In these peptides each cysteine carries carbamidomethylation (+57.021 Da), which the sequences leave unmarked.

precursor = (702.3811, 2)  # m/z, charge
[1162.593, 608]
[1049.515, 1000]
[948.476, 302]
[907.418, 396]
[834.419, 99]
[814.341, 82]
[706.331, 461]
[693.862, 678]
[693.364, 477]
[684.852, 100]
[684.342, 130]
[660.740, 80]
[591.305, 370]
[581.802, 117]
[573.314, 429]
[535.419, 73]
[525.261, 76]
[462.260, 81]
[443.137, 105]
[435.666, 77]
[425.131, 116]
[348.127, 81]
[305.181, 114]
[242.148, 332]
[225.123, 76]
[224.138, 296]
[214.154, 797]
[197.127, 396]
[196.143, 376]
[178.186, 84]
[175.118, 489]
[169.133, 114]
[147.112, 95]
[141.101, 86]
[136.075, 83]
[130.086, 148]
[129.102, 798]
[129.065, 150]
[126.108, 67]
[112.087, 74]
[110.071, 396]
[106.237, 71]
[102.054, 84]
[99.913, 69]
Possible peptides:
1. QIITNKDSEISR: high
Mods: none
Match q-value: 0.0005
Precursor neutral mass: 1402.748 Da
Order not shown by the fragments: Q1-I2, S8-S11
Fragment matches:
  102.054 Imm-E
  112.087 Imm-R-NH3
  175.118 y1
  214.154 a2
  224.138 b2-H2O
  225.123 b2-NH3
  242.148 b2
  525.261 y9++
  581.802 y10++
  591.305 y5
  693.364 p-H2O++
  693.862 p-NH3++
  706.331 y6
  834.419 y7
  948.476 y8
  1049.515 y9
  1162.593 y10

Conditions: Sample: Mytilus edulis. Recorded for this sample: material: digestive gland mitochondria; extract: phosphoprotein enrichment; treatment: hypoxia-reoxygenation (10 min anoxia, 15 min reoxygenation). Digest: trypsin. Instrument | Q Exactive.